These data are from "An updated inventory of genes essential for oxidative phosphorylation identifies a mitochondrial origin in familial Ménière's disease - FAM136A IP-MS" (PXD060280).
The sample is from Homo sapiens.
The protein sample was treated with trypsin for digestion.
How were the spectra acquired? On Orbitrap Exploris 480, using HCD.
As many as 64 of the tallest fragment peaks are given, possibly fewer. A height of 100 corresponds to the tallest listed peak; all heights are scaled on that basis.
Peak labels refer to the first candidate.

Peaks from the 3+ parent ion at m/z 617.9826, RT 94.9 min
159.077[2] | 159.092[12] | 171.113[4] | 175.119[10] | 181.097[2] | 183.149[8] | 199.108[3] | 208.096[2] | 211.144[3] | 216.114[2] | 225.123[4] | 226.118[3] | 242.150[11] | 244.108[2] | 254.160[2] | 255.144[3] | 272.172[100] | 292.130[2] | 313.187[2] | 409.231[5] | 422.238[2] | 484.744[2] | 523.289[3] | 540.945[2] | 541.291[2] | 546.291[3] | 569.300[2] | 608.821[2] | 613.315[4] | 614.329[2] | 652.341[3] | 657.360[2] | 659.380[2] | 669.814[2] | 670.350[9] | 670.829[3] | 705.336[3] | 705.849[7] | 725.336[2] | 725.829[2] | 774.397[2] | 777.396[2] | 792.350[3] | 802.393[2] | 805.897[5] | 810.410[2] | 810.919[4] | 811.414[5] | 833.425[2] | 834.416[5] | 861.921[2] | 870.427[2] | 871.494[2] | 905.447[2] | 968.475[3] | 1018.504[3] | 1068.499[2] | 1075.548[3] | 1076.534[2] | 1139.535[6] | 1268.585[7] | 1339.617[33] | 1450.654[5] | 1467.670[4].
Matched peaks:
- 171.11: internal LG
- 175.12: y1
- 225.12: b2-NH3
- 242.15: b2
- 254.16: y2-H2O
- 255.14: y2-NH3
- 272.17: y2
- 292.13: internal YQ
- 313.19: b3
- 614.33: y5
- 705.85: y12^2
- 777.40: y6
- 792.35: b7
- 805.90: y14^2
- 834.42: y7
- 905.45: b8
- 1018.50: b9
- 1075.55: b10
Best match: LQAEAQELLGYQVDPR plus a sodium ion in place of a proton (+21.982 Da), site not determined, 0.90
From protein: Large ribosomal subunit protein mL64 (GADD45GIP1, Q8TAE8); Protein's organism: Homo sapiens; Observed mass: 1850.926 Da